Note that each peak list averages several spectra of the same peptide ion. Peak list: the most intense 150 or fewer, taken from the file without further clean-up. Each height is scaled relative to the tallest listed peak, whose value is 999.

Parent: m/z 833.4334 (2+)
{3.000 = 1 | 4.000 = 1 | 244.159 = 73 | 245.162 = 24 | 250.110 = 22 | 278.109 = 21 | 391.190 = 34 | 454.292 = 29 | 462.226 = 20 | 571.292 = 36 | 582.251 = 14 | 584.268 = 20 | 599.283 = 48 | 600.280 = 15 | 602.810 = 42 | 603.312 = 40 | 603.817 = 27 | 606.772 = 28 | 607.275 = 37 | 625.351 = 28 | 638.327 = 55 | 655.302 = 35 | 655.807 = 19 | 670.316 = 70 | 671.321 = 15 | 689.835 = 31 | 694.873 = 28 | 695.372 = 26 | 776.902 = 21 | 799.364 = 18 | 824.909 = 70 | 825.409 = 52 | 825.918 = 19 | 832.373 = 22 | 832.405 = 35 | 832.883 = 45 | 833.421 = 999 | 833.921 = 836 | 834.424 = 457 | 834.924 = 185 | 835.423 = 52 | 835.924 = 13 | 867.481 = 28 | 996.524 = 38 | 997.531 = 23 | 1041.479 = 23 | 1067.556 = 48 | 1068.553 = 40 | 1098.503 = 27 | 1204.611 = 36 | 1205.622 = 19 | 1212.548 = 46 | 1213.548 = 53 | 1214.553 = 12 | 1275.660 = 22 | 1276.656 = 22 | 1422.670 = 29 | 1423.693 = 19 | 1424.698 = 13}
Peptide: NYIAHAEELGNPIPK (99%)
Mods: none; Chemical formula: C75H116N20O23; Calculated mass: 1664.8522 Da; Matched intensity: 94%; Bonds covered: 11 of 14
Assignments:
y2: 244.16
y4: 454.29
y6: 625.35
y8: 867.48
y9: 996.52
y10: 1067.56
y11: 1204.61
y11 2+: 602.81
y12: 1275.66
y12 2+: 638.33
y13 2+: 694.87
b2: 278.11
b3: 391.19
b4: 462.23
b5: 599.28
b6: 670.32
b7: 799.36
b9: 1041.48
b10: 1098.50
b11: 1212.55
b11 2+: 606.77
b12 2+: 655.30
b13: 1422.67
b5-NH3: 582.25
a2: 250.11
a5: 571.29
precursor-NH3 2+: 824.91
precursor 2+: 833.42
y2 iso1: 245.16
b5 iso1: 600.28
y11 2+ iso1: 603.31
y11 2+ iso2: 603.82
b11 2+ iso1: 607.28
b12 2+ iso1: 655.81
b6 iso1: 671.32
y13 2+ iso1: 695.37
precursor-NH3 2+ iso1: 825.41
precursor-NH3 2+ iso2: 825.92
precursor 2+ iso1: 833.92
precursor 2+ iso2: 834.42
precursor 2+ iso3: 834.92
y9 iso1: 997.53
y10 iso1: 1068.55
y11 iso1: 1205.62
b11 iso1: 1213.55
b11 iso2: 1214.55
y12 iso1: 1276.66
b13 iso1: 1423.69
b13 iso2: 1424.70

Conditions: Sampled organism(s): Zea mays. Fragment ions were generated by CID.